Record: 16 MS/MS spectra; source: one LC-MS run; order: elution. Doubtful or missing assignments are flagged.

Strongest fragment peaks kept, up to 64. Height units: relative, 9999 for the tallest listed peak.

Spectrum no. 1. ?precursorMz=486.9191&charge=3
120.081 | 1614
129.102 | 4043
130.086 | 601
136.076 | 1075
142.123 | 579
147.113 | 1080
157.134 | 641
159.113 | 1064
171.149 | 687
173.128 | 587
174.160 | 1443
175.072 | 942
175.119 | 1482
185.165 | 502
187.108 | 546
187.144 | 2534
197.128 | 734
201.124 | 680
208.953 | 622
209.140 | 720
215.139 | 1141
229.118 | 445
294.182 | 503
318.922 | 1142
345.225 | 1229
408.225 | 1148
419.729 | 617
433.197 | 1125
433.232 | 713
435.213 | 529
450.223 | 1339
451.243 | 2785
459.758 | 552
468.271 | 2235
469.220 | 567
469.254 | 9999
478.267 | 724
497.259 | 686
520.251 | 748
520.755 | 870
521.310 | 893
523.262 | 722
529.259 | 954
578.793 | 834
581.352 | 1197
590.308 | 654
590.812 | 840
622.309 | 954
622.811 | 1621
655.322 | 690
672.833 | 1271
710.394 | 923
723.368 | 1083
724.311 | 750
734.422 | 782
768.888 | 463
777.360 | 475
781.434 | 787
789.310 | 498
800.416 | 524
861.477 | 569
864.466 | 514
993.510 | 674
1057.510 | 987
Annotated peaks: {"175.119": "y_1", "187.144": "a_2", "197.128": "b_2-H2O", "215.139": "b_2", "345.225": "y_3", "497.259": "y_9-CH4SO++", "520.251": "y_9-H2O++", "520.755": "y_9-H2O++ isotope", "529.259": "y_9++", "578.793": "y_10++", "581.352": "y_5", "590.308": "y_11-CH4SO++", "590.812": "y_11-CH4SO++ isotope", "622.309": "y_11++", "622.811": "y_11++ isotope", "672.833": "y_12++", "710.394": "y_6", "781.434": "y_7", "864.466": "y_8-CH4SO", "993.510": "y_9-CH4SO", "1057.510": "y_9"}
Leading candidate: ITSVEM(+15.99)AEHVGIR via the M+1 peak
Assignment confidence: 0.99
Matched intensity: 30%; Bond coverage: 9 of 12

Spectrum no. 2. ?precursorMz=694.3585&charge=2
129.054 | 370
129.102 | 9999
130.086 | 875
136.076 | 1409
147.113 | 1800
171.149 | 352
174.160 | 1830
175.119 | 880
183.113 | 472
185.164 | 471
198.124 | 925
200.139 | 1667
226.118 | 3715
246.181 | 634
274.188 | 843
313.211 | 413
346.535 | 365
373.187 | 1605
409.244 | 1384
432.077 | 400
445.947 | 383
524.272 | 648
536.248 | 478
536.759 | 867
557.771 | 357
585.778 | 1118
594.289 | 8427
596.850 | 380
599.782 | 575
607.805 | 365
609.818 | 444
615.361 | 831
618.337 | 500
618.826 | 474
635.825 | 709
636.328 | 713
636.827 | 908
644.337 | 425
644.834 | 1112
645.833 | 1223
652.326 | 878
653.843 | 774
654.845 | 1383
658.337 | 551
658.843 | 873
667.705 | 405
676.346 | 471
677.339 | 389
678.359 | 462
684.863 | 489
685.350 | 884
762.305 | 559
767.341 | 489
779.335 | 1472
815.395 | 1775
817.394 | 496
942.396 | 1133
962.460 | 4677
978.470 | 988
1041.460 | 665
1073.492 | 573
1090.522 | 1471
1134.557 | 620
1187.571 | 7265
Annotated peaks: {"129.102": "y_1-H2O", "130.086": "y_1-NH3", "136.076": "immonium Y", "147.113": "y_1", "183.113": "b_2-NH3", "198.124": "int PQ-CO", "200.139": "b_2", "226.118": "int PQ", "246.181": "y_2", "373.187": "int PQF", "409.244": "y_3", "524.272": "y_4", "536.248": "int PQFY", "536.759": "y_8-H2O++", "585.778": "y_9-NH3++", "594.289": "y_9++", "652.326": "y_5", "658.337": "y_10++", "658.843": "y_10++ isotope", "779.335": "int PQFYQD", "815.395": "y_6", "962.460": "y_7", "978.470": "b_8", "1073.492": "y_8-NH3", "1090.522": "y_8", "1187.571": "y_9"}
Leading candidate: AKPQFYQDYVK via the M+1 peak
Assignment confidence: 0.99
Matched intensity: 70%; Bond coverage: 10 of 10

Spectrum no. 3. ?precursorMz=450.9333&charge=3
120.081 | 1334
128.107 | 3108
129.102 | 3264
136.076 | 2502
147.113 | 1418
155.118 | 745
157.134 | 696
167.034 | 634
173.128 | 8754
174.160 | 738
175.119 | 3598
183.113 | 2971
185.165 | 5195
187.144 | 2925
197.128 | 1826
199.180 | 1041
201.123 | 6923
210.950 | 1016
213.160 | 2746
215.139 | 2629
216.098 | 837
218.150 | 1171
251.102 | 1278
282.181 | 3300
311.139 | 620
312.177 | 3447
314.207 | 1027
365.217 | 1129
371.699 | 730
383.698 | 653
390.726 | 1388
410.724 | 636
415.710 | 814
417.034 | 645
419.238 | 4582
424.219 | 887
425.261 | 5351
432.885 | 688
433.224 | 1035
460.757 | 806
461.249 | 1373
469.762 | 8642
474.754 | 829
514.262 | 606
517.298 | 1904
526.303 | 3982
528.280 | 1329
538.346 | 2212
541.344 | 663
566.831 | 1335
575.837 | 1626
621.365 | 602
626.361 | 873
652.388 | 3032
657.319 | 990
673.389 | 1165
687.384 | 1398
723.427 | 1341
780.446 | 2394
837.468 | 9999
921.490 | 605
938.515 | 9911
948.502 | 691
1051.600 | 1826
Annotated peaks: none made
Leading candidate: no peptide assigned

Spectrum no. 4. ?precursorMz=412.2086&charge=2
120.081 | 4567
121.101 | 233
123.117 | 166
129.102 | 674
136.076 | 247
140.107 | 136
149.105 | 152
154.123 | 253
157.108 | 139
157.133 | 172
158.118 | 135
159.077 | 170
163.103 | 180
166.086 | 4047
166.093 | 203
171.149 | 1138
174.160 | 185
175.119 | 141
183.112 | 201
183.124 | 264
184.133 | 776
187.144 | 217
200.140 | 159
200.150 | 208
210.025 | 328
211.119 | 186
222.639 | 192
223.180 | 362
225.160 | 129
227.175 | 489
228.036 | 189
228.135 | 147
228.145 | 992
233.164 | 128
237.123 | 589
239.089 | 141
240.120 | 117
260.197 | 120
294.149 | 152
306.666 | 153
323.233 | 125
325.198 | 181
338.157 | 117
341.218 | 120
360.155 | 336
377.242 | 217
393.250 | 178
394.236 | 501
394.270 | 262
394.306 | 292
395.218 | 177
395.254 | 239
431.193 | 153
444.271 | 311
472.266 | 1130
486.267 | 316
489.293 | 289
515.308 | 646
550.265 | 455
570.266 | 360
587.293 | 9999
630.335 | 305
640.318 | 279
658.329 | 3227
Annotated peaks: {"120.081": "immonium F", "166.086": "y_1", "200.150": "a_2", "211.119": "b_2-NH3", "228.145": "b_2", "237.123": "y_2", "294.149": "b_5++", "325.198": "b_3", "360.155": "int PFD", "431.193": "int APFD", "444.271": "a_4", "472.266": "b_4", "570.266": "b_5-NH3", "587.293": "b_5", "630.335": "a_6", "640.318": "b_6-H2O", "658.329": "b_6"}
Leading candidate: RAPFDAF
Assignment confidence: 0.95
Matched intensity: 69%; Bond coverage: 5 of 6; Cleavage: one end was not made by the enzyme

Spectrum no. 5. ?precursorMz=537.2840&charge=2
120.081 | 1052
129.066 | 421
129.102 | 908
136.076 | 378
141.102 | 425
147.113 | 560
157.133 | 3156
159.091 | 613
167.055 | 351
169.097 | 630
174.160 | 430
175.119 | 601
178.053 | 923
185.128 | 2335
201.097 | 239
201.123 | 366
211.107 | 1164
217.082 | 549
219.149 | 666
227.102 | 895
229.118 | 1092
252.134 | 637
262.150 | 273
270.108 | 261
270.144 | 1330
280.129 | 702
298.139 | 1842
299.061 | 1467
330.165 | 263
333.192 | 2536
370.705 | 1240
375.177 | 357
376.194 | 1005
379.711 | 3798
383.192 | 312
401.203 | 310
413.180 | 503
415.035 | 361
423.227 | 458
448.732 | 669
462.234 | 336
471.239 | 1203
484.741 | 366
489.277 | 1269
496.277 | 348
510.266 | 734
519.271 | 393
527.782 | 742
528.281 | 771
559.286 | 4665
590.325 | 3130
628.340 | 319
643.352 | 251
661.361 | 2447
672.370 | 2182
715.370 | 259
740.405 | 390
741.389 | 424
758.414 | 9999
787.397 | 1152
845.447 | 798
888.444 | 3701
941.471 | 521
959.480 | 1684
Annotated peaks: {"129.102": "y_1-H2O", "147.113": "y_1", "157.133": "a_2", "159.091": "immonium W", "185.128": "b_2", "330.165": "int TDL", "333.192": "y_2", "383.192": "b_4-H2O", "401.203": "b_4", "413.180": "int PEW", "462.234": "y_3", "471.239": "y_8-H2O++", "496.277": "b_5-H2O", "527.782": "precursor-H2O++", "528.281": "precursor-H2O++ isotope", "559.286": "y_4", "672.370": "y_5", "787.397": "y_6", "888.444": "y_7", "941.471": "y_8-H2O", "959.480": "y_8"}
Leading candidate: LATDLPEWK via the M+1 peak
Assignment confidence: 0.90
Matched intensity: 39%; Bond coverage: 8 of 8

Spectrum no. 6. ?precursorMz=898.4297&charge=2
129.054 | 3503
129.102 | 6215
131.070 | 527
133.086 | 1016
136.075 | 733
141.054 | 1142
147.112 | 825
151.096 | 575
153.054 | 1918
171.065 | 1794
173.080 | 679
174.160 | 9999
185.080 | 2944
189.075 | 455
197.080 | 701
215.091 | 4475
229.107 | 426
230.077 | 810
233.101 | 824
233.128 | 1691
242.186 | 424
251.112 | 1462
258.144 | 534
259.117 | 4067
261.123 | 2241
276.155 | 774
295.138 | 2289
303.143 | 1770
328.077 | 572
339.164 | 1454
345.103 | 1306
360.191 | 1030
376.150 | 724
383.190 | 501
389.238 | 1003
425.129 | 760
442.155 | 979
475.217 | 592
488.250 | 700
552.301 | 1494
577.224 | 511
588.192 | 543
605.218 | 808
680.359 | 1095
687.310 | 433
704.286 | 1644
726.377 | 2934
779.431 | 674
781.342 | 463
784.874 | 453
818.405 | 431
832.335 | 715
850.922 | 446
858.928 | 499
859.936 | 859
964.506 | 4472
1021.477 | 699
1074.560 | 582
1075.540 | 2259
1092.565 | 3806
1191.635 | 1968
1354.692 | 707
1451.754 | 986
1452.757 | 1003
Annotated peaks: {"129.102": "y_1-H2O", "136.075": "immonium Y", "147.112": "y_1", "230.077": "b_2", "258.144": "y_2-H2O", "276.155": "y_2", "328.077": "b_3-NH3", "345.103": "b_3", "360.191": "int PYV", "376.150": "int DPY", "389.238": "y_3", "425.129": "b_4-NH3", "442.155": "b_4", "475.217": "int DPYV", "488.250": "int PYVQ", "552.301": "y_4", "577.224": "a_5", "588.192": "b_5-NH3", "605.218": "b_5", "680.359": "y_5", "704.286": "b_6", "726.377": "y_12++", "779.431": "y_6", "964.506": "y_8", "1074.560": "y_9-H2O", "1075.540": "y_9-NH3", "1092.565": "y_9", "1191.635": "y_10", "1354.692": "y_11", "1451.754": "y_12", "1452.757": "y_12 isotope"}
Leading candidate: DNDPYVQGQVQYLEK
Assignment confidence: 0.99
Matched intensity: 45%; Bond coverage: 12 of 14; Cleavage: one end was not made by the enzyme

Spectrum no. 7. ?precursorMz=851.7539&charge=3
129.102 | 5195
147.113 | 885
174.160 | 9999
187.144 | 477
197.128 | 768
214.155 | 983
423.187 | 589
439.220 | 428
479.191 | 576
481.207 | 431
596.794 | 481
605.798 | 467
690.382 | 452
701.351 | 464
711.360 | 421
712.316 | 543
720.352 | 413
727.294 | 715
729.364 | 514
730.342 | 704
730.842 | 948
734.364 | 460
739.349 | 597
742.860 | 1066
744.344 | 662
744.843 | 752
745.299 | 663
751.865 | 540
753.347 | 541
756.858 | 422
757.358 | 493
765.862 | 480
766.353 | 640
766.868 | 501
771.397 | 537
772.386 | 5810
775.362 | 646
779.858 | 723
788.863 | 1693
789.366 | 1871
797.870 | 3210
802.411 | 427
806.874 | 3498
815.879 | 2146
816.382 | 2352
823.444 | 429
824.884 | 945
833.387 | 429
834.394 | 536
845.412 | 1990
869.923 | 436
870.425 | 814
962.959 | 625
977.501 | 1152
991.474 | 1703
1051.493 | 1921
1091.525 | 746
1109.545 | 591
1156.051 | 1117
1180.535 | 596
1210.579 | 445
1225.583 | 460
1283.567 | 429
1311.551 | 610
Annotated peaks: {"129.102": "y_1-H2O", "147.113": "y_1", "214.155": "a_2", "439.220": "y_3", "711.360": "y_12++", "712.316": "y_6", "742.860": "b_13-NH3++", "845.412": "precursor-H2O+++", "869.923": "y_15++", "870.425": "y_15++ isotope", "962.959": "y_16++", "991.474": "y_17++", "1051.493": "y_9", "1091.525": "y_19++", "1156.051": "y_20++", "1180.535": "y_10"}
Leading candidate: QIESLGWTTDLKEPLEGTDYEK via the M+1 peak
Assignment confidence: 0.98
Matched intensity: 27%; Bond coverage: 11 of 21

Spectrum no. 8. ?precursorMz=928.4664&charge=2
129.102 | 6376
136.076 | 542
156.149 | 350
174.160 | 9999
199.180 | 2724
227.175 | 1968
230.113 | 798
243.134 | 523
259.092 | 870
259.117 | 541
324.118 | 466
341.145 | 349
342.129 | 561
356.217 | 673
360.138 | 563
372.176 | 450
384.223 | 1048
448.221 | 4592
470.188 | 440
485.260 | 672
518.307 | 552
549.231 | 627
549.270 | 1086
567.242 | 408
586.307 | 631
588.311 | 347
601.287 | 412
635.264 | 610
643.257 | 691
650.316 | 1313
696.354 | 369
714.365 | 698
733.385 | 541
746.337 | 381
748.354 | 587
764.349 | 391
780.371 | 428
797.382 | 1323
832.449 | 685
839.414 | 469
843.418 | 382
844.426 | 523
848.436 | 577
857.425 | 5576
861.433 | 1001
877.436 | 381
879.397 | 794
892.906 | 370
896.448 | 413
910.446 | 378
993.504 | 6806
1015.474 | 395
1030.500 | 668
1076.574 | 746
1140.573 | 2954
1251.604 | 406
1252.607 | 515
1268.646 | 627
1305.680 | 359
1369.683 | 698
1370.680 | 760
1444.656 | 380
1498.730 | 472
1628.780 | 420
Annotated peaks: {"129.102": "y_1-H2O", "199.180": "a_2", "227.175": "b_2", "230.113": "int TQ", "243.134": "int IE", "259.092": "int EE", "342.129": "int EET-H2O", "356.217": "b_3", "360.138": "int EET", "372.176": "int IEE", "384.223": "y_4-CH4SO", "448.221": "y_4", "485.260": "b_4", "549.270": "y_5", "586.307": "b_5", "650.316": "y_6", "696.354": "b_6-H2O", "714.365": "b_6", "733.385": "y_7-CH4SO", "797.382": "y_7", "832.449": "y_8-CH4SO", "843.418": "b_7-H2O", "844.426": "b_7-H2O isotope", "861.433": "b_7", "896.448": "y_8", "993.504": "y_9", "1076.574": "y_10-CH4SO", "1140.573": "y_10", "1251.604": "y_11-NH3", "1252.607": "y_11-NH3 isotope", "1305.680": "b_11", "1369.683": "y_12", "1370.680": "y_12 isotope", "1498.730": "y_13"}
Leading candidate: LIEETQFPVFTTPM(+15.99)GK via the M+2 peak
Assignment confidence: 0.90
Matched intensity: 60%; Bond coverage: 11 of 15

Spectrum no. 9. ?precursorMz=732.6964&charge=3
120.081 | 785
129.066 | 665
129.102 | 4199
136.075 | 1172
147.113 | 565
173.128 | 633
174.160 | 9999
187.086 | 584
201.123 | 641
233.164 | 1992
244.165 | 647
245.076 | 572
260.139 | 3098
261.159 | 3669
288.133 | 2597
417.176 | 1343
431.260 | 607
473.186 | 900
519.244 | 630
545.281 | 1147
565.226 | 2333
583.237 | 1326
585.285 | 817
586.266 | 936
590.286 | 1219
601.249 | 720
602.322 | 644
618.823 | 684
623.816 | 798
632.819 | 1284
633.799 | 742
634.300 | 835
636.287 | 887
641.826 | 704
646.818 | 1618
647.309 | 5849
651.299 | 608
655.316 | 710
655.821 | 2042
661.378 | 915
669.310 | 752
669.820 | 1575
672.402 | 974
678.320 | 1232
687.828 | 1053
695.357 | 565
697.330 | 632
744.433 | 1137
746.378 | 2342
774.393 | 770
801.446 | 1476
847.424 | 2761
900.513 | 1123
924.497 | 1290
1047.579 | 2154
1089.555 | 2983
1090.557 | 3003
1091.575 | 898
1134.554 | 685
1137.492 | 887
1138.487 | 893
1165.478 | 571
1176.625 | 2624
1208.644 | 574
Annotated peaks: {"129.102": "y_1-H2O", "136.075": "immonium Y", "147.113": "y_1", "201.123": "a_2", "473.186": "b_4", "586.266": "b_5", "590.286": "y_5", "647.309": "y_6", "746.378": "y_7", "847.424": "y_8"}
Leading candidate: LDN(+0.98)EIITYSADITVGSNNQK
Assignment confidence: 0.80
Alternatives: LDNEIITYSADITVGSNNQK via the M+1 peak [0.05]
A deamidated peptide is hard to tell from a heavier isotope of the unmodified one.

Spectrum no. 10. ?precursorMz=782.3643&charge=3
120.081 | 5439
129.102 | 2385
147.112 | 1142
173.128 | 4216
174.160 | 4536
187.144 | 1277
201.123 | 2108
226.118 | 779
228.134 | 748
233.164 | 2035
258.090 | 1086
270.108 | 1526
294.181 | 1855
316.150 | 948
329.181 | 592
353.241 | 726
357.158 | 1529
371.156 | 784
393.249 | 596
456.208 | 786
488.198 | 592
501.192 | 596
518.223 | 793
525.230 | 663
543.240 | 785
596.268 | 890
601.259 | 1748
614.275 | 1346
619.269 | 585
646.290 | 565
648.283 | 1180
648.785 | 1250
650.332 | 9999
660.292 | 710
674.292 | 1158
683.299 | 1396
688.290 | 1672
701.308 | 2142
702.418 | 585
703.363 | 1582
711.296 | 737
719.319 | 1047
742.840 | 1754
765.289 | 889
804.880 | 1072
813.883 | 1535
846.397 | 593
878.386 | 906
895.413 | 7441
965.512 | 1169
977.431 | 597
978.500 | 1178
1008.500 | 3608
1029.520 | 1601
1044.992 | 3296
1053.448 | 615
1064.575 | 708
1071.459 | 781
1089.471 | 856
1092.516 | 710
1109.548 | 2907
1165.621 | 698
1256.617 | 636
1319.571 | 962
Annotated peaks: {"120.081": "immonium F", "129.102": "y_1-H2O", "147.112": "y_1", "173.128": "a_2", "201.123": "b_2", "228.134": "int LN", "258.090": "int PC(+57.02)", "270.108": "int PGD", "294.181": "y_2", "316.150": "b_3", "329.181": "int TLN", "357.158": "int PC(+57.02)V", "371.156": "int PGDT", "393.249": "y_3", "456.208": "b_5-H2O", "488.198": "int MPC(+57.02)V", "518.223": "int PGDTF", "543.240": "b_6-H2O", "614.275": "b_7-H2O", "619.269": "int PGDTFT", "650.332": "y_5", "701.308": "b_8-H2O", "719.319": "b_8", "804.880": "y_14-H2O++", "813.883": "y_14++", "878.386": "y_7-NH3", "895.413": "y_7", "1008.500": "y_8", "1071.459": "b_12-H2O", "1089.471": "b_12", "1092.516": "y_9-NH3", "1109.548": "y_9", "1256.617": "y_10", "1319.571": "b_14-H2O"}
Leading candidate: SLDGTSASPGDTFTLNMPC(+57.02)VFK
Assignment confidence: 0.99
Matched intensity: 63%; Bond coverage: 11 of 21; Cleavage: one end was not made by the enzyme

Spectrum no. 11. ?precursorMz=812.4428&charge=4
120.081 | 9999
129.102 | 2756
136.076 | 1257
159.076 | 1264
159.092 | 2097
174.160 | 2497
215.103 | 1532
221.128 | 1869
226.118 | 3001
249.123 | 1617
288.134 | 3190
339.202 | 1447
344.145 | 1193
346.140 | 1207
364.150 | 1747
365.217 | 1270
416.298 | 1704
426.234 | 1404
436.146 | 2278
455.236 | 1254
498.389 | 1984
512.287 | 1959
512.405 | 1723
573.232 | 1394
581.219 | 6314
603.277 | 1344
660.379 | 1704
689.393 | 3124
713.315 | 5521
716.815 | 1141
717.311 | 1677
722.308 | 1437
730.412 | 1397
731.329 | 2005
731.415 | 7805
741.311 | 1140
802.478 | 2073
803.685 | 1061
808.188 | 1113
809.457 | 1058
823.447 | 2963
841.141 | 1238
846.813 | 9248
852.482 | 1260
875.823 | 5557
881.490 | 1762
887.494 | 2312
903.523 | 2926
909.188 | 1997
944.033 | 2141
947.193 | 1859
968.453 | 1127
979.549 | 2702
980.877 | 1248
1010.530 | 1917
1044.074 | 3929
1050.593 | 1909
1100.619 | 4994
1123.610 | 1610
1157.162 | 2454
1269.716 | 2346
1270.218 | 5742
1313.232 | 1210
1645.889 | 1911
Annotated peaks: {"120.081": "immonium F", "159.076": "b_2", "215.103": "int DV", "221.128": "int TF-CO", "226.118": "int PQ", "249.123": "int TF", "288.134": "b_3-H2O", "339.202": "int PQL", "346.140": "int FTD-H2O", "364.150": "int FTD", "416.298": "y_3", "426.234": "int SPQL", "603.277": "b_6-H2O", "689.393": "y_6", "802.478": "y_7", "823.447": "y_14++", "846.813": "y_22+++", "875.823": "y_23+++", "887.494": "y_15++", "903.523": "y_8", "944.033": "y_16++", "947.193": "y_25+++", "979.549": "y_17++", "980.877": "y_26+++", "1044.074": "y_18++", "1050.593": "y_9", "1100.619": "y_19++", "1157.162": "y_20++", "1269.716": "y_22++", "1270.218": "y_22++ isotope", "1313.232": "y_23++", "1645.889": "y_14"}
Leading candidate: GTFTDVSPQLLEALKPIQEQFTISADKLR via the M+1 peak
Assignment confidence: 0.99
Matched intensity: 58%; Bond coverage: 17 of 28

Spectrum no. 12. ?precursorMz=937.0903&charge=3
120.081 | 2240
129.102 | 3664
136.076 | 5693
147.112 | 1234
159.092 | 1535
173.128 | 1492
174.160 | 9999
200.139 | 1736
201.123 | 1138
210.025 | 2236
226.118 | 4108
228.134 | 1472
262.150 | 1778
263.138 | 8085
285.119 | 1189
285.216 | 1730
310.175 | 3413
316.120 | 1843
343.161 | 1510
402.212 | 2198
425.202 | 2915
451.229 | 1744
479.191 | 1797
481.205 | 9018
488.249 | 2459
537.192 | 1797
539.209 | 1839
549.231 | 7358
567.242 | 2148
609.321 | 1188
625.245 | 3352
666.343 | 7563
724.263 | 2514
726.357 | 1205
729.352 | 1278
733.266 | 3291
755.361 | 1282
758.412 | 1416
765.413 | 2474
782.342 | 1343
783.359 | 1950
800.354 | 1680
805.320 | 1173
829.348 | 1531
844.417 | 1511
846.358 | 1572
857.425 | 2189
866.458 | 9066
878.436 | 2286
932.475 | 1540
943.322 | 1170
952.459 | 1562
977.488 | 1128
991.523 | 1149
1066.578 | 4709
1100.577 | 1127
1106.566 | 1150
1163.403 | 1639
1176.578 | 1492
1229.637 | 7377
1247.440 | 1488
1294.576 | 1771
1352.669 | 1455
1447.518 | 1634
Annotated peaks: {"120.081": "immonium F", "129.102": "y_1-H2O", "136.076": "immonium Y", "147.112": "y_1", "228.134": "int VGA", "310.175": "y_2", "425.202": "y_3", "609.321": "y_5", "666.343": "y_6", "765.413": "y_7", "866.458": "y_8", "943.322": "b_8", "1066.578": "y_10", "1163.403": "b_10", "1229.637": "y_11", "1447.518": "b_13-H2O"}
Leading candidate: FGDSC(+57.02)NFDGYTNSIYSITVGAIDYK via the M+2 peak
Assignment confidence: 0.90
Matched intensity: 34%; Bond coverage: 11 of 24

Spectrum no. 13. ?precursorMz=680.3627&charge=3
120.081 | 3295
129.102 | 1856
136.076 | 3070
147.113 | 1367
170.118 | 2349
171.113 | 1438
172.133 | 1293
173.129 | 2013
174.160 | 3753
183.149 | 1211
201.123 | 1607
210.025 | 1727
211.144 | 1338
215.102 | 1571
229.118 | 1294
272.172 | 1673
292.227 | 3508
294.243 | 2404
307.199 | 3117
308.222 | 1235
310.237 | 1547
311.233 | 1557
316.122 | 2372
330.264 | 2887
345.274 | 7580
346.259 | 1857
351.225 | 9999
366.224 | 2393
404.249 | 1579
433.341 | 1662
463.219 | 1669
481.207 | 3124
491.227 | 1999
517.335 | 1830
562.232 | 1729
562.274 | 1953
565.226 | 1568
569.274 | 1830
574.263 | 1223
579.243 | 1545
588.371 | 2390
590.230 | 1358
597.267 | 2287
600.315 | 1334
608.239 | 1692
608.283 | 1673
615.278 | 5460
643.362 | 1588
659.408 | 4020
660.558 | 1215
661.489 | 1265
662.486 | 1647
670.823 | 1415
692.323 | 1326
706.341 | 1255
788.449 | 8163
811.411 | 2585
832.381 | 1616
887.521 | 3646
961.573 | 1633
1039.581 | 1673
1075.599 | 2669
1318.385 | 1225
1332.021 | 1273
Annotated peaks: {"129.102": "y_1-H2O", "136.076": "immonium Y", "147.113": "y_1", "215.102": "b_2", "404.249": "y_4", "517.335": "y_5", "579.243": "b_5", "588.371": "y_6", "659.408": "y_7", "692.323": "b_6", "788.449": "y_8", "832.381": "b_8-H2O", "887.521": "y_9", "1075.599": "y_11"}
Leading candidate: VDSNYIASISTVEAALSAVK via the M+1 peak
Assignment confidence: 0.99
Matched intensity: 25%; Bond coverage: 11 of 19

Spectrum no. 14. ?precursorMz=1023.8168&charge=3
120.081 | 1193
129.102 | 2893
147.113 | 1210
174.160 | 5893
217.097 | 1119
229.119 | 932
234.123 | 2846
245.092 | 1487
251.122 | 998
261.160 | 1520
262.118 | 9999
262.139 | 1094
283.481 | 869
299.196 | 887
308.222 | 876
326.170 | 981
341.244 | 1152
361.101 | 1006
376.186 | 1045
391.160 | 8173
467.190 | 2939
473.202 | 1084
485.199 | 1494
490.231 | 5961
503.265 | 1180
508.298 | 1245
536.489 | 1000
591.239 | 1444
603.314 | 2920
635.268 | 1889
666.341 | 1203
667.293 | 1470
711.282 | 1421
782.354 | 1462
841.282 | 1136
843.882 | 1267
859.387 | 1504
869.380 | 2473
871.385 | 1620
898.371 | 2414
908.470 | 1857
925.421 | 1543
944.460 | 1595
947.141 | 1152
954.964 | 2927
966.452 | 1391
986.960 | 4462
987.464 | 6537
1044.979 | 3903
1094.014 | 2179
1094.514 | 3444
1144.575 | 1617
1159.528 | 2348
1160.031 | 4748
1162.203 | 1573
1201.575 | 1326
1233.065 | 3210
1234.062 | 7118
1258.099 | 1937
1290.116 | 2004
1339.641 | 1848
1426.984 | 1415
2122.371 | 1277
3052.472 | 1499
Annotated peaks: {"120.081": "immonium F", "129.102": "y_1-H2O", "147.113": "y_1", "234.123": "a_2", "245.092": "b_2-NH3", "262.118": "b_2", "262.139": "y_2", "326.170": "int DPI", "376.186": "int FEV", "391.160": "b_3", "473.202": "b_4-NH3", "490.231": "b_4", "603.314": "b_5", "667.293": "y_5", "908.470": "y_7", "954.964": "y_16-CH4SO++", "986.960": "y_16++", "987.464": "y_16++ isotope", "1094.014": "y_18++", "1094.514": "y_18++ isotope", "1159.528": "y_19++", "1160.031": "y_19++ isotope", "1233.065": "y_20++"}
Leading candidate: NFEVLFMVDPIDEYAM(+15.99)TQLKEFEDK via the M+2 peak
Assignment confidence: 0.90
Matched intensity: 51%; Bond coverage: 11 of 24

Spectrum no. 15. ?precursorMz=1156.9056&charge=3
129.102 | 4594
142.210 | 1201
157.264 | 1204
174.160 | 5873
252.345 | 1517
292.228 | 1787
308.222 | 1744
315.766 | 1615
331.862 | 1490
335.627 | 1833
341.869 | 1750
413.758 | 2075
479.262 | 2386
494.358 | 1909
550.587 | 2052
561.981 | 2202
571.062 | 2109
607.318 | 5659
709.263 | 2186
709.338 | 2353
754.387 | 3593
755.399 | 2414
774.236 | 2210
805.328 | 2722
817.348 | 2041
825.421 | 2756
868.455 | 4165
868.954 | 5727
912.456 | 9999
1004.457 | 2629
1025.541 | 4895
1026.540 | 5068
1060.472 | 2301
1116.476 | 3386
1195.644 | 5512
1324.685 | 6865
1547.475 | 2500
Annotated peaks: {"129.102": "y_1-H2O", "479.262": "y_4", "607.318": "y_6", "754.387": "y_7", "825.421": "y_8", "868.455": "y_17++", "868.954": "y_17++ isotope", "912.456": "y_9", "1025.541": "y_10", "1026.540": "y_10 isotope", "1116.476": "b_11", "1195.644": "y_12", "1324.685": "y_13"}
Leading candidate: VSSNEADQLGDISTLSNPQSVEGIISAFGAQFGK via the M+2 peak
Assignment confidence: 0.85
Matched intensity: 56%; Bond coverage: 10 of 33

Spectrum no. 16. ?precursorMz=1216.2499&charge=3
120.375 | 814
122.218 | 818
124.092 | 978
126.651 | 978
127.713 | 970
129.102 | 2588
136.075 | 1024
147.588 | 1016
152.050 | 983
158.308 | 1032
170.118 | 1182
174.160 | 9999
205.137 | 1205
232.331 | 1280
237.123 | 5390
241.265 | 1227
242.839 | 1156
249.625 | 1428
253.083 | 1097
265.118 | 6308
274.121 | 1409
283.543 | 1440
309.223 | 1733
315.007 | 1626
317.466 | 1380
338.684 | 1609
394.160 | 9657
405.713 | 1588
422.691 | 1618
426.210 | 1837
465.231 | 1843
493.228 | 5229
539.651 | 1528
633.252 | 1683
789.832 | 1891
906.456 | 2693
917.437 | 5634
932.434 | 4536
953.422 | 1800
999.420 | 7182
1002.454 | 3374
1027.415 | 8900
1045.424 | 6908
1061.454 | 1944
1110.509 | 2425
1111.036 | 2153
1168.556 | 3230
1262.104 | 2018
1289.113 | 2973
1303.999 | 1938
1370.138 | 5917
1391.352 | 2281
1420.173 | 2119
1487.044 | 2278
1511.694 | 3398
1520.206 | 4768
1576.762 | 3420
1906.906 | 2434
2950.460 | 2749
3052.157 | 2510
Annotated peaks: {"129.102": "y_1-H2O", "136.075": "immonium Y", "237.123": "a_2", "265.118": "b_2", "394.160": "b_3", "465.231": "a_4", "493.228": "b_4", "906.456": "b_8", "932.434": "y_8", "1168.556": "y_10", "1370.138": "y_23++", "1511.694": "y_13-H2O", "1520.206": "y_26++", "1576.762": "y_27++"}
Leading candidate: TYEVISNVYNELSDIFIDDVFHVGNDELQEK via the M+2 peak
Assignment confidence: 0.90
Matched intensity: 36%; Bond coverage: 7 of 30

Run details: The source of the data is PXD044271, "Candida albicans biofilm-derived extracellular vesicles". Taxon: Candida albicans. Proteomic identification of proteins carried by extracellular vesicles isolated from 48-h biofilms of Candida albicans, used to study the vesicles' roles in caspofungin tolerance, biofilm detachment and proteolytic activity. The deposited run covers vesicles from strain SC5314. Sample conditions: strain: SC5314; material: biofilm-derived extracellular vesicles; medium: RPMI 1640 with HEPES; time: 48 h biofilm growth. Protease: trypsin. Spectrometer: Q Exactive HF.